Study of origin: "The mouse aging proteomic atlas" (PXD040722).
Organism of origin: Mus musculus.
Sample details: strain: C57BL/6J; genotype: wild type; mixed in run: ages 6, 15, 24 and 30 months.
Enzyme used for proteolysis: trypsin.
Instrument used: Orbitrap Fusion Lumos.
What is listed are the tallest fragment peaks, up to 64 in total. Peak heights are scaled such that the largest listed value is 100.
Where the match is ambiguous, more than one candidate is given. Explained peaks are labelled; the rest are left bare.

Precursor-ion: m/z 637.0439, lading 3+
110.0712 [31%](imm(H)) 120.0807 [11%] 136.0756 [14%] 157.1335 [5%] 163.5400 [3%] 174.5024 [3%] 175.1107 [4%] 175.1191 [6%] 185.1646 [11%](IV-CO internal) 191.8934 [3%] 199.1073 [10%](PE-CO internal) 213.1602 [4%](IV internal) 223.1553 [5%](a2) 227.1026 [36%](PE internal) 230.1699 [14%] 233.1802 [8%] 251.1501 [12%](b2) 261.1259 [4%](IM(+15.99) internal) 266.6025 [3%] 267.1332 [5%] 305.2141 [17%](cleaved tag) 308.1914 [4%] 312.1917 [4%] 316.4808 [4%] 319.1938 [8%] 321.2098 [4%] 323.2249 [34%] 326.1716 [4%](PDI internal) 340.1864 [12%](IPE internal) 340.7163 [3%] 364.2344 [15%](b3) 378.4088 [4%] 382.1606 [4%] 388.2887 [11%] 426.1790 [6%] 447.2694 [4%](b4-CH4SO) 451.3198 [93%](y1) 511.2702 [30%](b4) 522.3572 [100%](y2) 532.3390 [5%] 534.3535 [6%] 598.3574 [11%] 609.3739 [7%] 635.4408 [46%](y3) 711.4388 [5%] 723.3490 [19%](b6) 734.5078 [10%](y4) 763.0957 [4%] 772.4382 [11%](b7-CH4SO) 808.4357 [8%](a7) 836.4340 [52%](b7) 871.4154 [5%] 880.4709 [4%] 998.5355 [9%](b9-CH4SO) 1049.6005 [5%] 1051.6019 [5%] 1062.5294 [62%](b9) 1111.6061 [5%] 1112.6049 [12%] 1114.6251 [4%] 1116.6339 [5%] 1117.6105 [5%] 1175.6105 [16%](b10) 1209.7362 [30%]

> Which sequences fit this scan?
IHIM(+15.99)PDIPEIVLAK(+304.21)
P(correct): 0.99
Other contenders: nothing close

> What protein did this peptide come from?
Nebulin (Neb, A0A571BF58), residues 1999 to 2012.

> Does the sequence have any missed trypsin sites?
It has none.